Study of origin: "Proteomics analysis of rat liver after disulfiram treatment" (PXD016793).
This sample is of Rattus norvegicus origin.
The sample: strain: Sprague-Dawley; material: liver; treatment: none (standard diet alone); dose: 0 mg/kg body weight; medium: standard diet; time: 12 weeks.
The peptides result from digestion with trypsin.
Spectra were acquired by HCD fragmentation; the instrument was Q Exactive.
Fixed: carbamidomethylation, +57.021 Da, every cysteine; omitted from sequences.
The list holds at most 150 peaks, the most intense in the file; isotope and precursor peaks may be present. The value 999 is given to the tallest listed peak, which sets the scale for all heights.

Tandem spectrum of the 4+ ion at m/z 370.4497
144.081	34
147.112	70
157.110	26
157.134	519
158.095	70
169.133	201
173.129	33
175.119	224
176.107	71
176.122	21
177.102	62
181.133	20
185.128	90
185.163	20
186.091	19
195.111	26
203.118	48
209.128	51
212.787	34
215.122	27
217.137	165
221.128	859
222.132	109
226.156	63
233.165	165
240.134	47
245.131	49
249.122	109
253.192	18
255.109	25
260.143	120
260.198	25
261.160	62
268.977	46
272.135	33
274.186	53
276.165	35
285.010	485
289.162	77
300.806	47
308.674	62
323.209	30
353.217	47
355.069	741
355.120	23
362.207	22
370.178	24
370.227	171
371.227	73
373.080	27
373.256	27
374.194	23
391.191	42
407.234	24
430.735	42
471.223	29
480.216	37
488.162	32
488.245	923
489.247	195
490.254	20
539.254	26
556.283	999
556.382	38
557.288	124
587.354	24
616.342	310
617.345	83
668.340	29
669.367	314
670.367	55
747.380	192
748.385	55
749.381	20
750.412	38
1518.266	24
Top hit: KPPPDGHYVDVVR (good, 90%)
PTMs: none
Molecular formula: C67H103N19O19
Theoretical neutral mass: 1477.7678 Da
Error: +1.3 ppm
Bond coverage: 7 of 12
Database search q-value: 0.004
Residues the ladder does not order: K1-P2, P4-H7, V9-D10
Matched peaks: 175.12 (y1), 274.19 (y2), 373.26 (y3), 587.35 (y5), 750.41 (y6), 226.16 (b2), 323.21 (b3), 157.11 (y1-H2O), 158.10 (y1-NH3), 209.13 (b2-NH3), 176.12 (y1 iso1)